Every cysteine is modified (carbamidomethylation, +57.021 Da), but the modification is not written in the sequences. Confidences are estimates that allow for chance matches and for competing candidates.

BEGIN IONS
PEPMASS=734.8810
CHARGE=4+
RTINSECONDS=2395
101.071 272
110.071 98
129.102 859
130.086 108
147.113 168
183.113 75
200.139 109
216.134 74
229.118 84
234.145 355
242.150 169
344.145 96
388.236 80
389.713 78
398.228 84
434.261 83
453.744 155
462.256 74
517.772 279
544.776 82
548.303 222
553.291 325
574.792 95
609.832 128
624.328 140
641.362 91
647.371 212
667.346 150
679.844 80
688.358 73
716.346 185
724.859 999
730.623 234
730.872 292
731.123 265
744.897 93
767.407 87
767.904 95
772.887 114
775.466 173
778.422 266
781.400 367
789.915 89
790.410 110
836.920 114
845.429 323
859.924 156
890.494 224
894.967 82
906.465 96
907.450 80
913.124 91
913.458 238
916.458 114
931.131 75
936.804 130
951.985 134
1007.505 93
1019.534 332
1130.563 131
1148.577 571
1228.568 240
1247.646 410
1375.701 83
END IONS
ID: KALQEAHQQALDDLQVEEDKVNSLSK
Confidence in the match: 0.99
Modifications: none; Elemental formula: C124H206N36O46; Bond coverage: 21 of 25; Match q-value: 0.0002; From protein: Myosin-6 (MYH6, P13533); Location: 999-1024; Measured neutral mass: 2935.495 Da; Residues the ladder does not order: L3-A6, S23-L24
Identified fragments:
* 101.071 = imm. Q
* 110.071 = imm. H
* 129.102 = y1-H2O
* 130.086 = y1-NH3
* 147.113 = y1
* 183.113 = b2-NH3
* 200.139 = b2
* 216.134 = y2-H2O
* 229.118 = int LD
* 234.145 = y2
* 242.150 = int LQ
* 344.145 = int LDD
* 388.236 = y7++
* 389.713 = b7++
* 434.261 = y4
* 453.744 = b8++
* 517.772 = b9++
* 544.776 = b10-NH3++
* 548.303 = y5
* 553.291 = b10++
* 574.792 = y10++
* 609.832 = b11++
* 624.328 = y11++
* 641.362 = b6
* 647.371 = y6
* 667.346 = b12++
* 679.844 = y12-NH3++
* 688.358 = y12++
* 716.346 = b13-NH3++
* 724.859 = b13++
* 730.623 = prec-NH3++++
* 730.872 = prec-NH3++++ isotope
* 731.123 = prec-NH3++++ 2nd isotope
* 744.897 = y13++
* 772.887 = b14-NH3++
* 775.466 = y7
* 778.422 = b7
* 781.400 = b14++
* 836.920 = b15-NH3++
* 845.429 = b15++
* 859.924 = y15++
* 890.494 = y8
* 894.967 = b16++
* 913.124 = y24+++
* 913.458 = y24+++ isotope
* 916.458 = y16++
* 936.804 = y25+++
* 951.985 = y17++
* 1007.505 = y18-NH3++
* 1019.534 = y9
* 1130.563 = y10-H2O
* 1148.577 = y10
* 1247.646 = y11
* 1375.701 = y12

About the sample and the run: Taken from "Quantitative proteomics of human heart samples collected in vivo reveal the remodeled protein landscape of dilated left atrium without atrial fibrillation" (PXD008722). The sample under study is from Homo sapiens. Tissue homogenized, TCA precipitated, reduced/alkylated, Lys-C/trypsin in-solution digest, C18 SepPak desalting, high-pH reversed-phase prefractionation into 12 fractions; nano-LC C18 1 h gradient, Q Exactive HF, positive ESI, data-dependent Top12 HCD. The sample: material: right atrium biopsy; clinical group: mitral valve regurgitation; fraction: 1. Protease: trypsin. Ions fragmented via HCD.